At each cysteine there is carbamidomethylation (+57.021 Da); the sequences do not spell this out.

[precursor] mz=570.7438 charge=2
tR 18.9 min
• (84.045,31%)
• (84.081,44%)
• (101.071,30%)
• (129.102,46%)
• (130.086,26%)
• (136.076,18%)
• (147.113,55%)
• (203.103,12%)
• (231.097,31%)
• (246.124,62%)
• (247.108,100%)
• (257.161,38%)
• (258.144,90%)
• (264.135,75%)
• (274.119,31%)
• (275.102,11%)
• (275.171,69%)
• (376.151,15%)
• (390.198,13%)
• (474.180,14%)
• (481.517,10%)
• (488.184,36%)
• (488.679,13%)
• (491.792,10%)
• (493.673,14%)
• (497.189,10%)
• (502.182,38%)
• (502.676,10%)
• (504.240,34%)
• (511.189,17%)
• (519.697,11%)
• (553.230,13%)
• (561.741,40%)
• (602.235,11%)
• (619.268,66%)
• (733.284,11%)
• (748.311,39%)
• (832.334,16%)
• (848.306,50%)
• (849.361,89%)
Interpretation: QYTEDNDQK 0.99
Chemical formula: C46H69N13O21
Mass error: -0.0 ppm
Backbone bonds with an ion: 7 of 8
Protein's organism: Mus musculus
Observed mass: 1139.473 Da
Annotation: 147.113 is y1 | 275.171 is y2 | 390.198 is y3 | 504.240 is y4 | 619.268 is y5 | 748.311 is y6 | 849.361 is y7 | 129.102 is y1-H2O | 130.086 is y1-NH3 | 257.161 is y2-H2O | 258.144 is y2-NH3 | 602.235 is y5-NH3 | 832.334 is y7-NH3 | 274.119 is b2-H2O | 275.102 is b2-NH3 | 376.151 is b3-NH3 | 733.284 is b6-H2O | 848.306 is b7-H2O | 101.071 is a1 | 264.135 is a2 | 561.741 is prec-H2O++ | 203.103 is int. TE-CO | 231.097 is int. TE | 84.045 is immonium E-H2O | 84.081 is immonium K-NH3 | 136.076 is immonium Y

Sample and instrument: The sample was taken from Mus musculus. Experimental condition: strain: Pkd1 flox/flox; Pax8rtTA; TetOCre; material: primary kidney cell culture; extract: anti-Anks3 immunoprecipitate, 75 kDa gel band. The enzyme used for digestion was trypsin. The instrument was Q Exactive Plus.